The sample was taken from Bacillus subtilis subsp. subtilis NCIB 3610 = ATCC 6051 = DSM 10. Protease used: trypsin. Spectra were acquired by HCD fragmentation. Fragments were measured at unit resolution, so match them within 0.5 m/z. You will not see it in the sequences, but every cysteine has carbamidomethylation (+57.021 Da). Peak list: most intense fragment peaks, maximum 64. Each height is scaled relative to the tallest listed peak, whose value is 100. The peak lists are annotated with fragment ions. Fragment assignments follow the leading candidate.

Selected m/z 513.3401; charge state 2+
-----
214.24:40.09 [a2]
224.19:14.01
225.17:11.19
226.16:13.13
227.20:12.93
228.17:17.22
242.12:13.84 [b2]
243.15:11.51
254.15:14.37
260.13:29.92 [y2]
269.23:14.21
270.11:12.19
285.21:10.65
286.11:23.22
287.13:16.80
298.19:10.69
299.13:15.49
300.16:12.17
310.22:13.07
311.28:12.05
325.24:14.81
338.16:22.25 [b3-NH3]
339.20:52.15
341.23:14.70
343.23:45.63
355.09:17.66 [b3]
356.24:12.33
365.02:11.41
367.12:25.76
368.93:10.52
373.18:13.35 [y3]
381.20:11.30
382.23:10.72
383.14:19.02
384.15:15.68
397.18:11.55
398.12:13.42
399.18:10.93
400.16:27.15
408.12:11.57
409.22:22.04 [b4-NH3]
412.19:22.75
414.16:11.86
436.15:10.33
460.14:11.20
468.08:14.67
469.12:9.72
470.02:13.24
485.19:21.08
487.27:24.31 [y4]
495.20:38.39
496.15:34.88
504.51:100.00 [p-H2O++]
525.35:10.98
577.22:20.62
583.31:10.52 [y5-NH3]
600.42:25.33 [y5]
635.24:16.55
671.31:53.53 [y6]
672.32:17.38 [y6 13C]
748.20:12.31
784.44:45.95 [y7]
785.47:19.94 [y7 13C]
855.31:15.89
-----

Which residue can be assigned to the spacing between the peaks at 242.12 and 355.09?
A difference of 112.97 is observed; it matches leucine or isoleucine (L/I), residue mass 113.08.

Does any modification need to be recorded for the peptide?
No reportable modification.

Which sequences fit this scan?
QIIAINIIK [confident]